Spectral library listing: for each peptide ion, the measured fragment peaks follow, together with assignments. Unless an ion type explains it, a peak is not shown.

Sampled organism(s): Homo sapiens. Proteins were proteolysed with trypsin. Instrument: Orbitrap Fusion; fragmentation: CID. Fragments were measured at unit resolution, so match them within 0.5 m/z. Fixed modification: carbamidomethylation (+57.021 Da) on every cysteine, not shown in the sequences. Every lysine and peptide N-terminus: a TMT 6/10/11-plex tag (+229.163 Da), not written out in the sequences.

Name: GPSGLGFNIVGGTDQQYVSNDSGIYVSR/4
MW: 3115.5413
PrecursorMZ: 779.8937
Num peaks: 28
262.13 7 y2
361.20 6 y3
524.33 33 y4
528.27 10 b4
536.88 100 b9^2
549.34 7 y10^2
586.48 40 b10^2
615.03 14 b11^2
641.27 10 b5
694.30 16 y6
698.42 9 b6
865.45 34 y15^2 or b24^3
879.68 10 b16^2
896.44 8 y8
916.64 5 y16^2
945.12 29 y17^2
959.49 14 b8
961.31 21 b17^2
964.68 10 y18-H2O^2
973.62 74 y18^2
1001.63 12 b18-H2O^2
1010.55 19 y9
1022.97 46 y19^2
1072.67 12 b9
1079.95 10 y20^2
1097.55 16 y10
1098.70 5 y10 13C
1171.70 6 b10
Assignment confidence: 99%

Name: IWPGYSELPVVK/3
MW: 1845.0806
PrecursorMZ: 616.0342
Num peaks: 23
336.40 40 y4^2
376.27 20 y1
377.23 2 y1 13C
392.89 6 y5^2
475.32 21 y2
476.41 3 y2 13C
522.90 16 b7-H2O^2
529.30 4 b2
531.89 29 b7^2
574.40 8 y3
575.47 1 y3 13C
588.43 100 b8^2
610.03 4 p-H2O^3
636.81 7 b9^2
671.49 80 y4
672.62 12 y4 13C
686.54 18 b10^2
736.16 38 b11^2
846.58 3 b5
1062.63 16 b7
1063.53 6 b7 13C
1175.66 25 b8
1176.68 10 b8 13C
Assignment confidence: 99%

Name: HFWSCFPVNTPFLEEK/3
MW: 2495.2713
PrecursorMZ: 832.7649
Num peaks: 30
376.23 10 y1
474.12 9 b5^2
487.28 10 y2-H2O
496.30 52 y6^2 or b2-H2O
505.24 22 y2
547.92 15 b6^2
603.77 11 y8^2
634.30 20 y3
645.77 25 b8^2
702.08 54 y10^2
747.34 16 y4
753.32 66 b10^2
775.25 8 y11^2
787.26 17 b4
793.01 9 b11-H2O^2
866.39 8 b12-H2O^2
875.42 14 b12^2
932.11 15 b13^2
991.56 100 y6
992.73 20 y6 13C
996.66 18 b14^2
1060.88 15 b15^2
1092.46 9 y7
1094.54 64 b6
1095.61 9 b6 13C
1206.64 9 y8
1290.65 17 b8
1402.88 12 y10
1505.69 18 b10
1506.50 8 b10 13C
Assignment confidence: 99%

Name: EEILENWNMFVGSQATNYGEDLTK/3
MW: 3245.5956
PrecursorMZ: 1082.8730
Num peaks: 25
376.21 23 y1
477.24 20 y2
694.95 39 b9^2
705.43 20 y4
806.88 11 y13^2
818.08 18 b11^2
834.51 8 y5
843.39 12 b5
856.44 10 y14^2
891.58 68 y6
892.58 35 y6 13C
957.52 11 b6
1040.48 15 b16^2
1054.50 23 y7
1143.55 12 b7
1168.70 21 y8
1178.97 100 b18^2
1269.71 23 y9
1340.71 10 y10
1388.66 21 b9
1535.72 18 b10
1536.67 19 b10 13C
1612.75 10 y13
1613.73 9 y13 13C
1634.85 32 b11
Assignment confidence: 99%

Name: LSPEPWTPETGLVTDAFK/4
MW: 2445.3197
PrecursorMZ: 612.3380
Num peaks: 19
376.30 86 y1
377.24 22 y1 13C
405.85 11 y5^2
470.31 18 b6^2
523.35 100 y2
524.40 25 y2 13C
540.51 19 y8^2
594.40 16 y3
595.41 6 y3 13C
656.40 53 b4
691.40 80 y4-H2O
754.62 19 y12^2
769.85 20 b12^2
810.47 32 y5
819.36 41 b13^2
939.48 10 b6
940.44 5 b6 13C
1040.56 20 b7
1041.51 14 b7 13C
Assignment confidence: 99%